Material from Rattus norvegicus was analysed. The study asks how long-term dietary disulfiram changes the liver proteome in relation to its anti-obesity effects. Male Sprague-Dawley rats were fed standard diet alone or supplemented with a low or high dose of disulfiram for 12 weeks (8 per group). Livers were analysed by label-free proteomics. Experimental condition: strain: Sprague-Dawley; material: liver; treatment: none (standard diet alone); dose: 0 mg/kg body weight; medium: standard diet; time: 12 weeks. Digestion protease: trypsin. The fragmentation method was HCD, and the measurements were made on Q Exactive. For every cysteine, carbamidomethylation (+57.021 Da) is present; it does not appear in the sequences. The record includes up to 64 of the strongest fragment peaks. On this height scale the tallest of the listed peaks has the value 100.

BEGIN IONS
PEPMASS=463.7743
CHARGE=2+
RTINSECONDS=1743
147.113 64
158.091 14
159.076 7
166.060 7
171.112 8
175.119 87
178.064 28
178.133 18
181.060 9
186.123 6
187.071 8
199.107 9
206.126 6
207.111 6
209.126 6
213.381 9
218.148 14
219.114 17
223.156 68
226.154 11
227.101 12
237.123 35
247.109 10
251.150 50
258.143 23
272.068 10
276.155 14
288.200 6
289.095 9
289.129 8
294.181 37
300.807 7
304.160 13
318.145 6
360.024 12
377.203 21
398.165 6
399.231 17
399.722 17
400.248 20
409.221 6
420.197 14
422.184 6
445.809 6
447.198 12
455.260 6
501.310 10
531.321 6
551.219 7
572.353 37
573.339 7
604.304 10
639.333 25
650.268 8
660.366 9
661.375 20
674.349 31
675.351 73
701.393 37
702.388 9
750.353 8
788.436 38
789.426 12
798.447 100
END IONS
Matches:
* KPEAGGVIR | confident, 99%
Modifications: none
Error: -0.5 ppm
Bonds covered: 6 of 8
Organism: Rattus norvegicus
Precursor neutral mass: 925.534 Da
Order taken from the database: G5-V7
Assignments: y1-NH3 (158.091); y1 (175.119); b2-NH3 (209.126); b2 (226.154); y2 (288.200); y8++ (399.722); prec-NH3++ (455.260); y5 (501.310); y6 (572.353); y7 (701.393); y8 (798.447)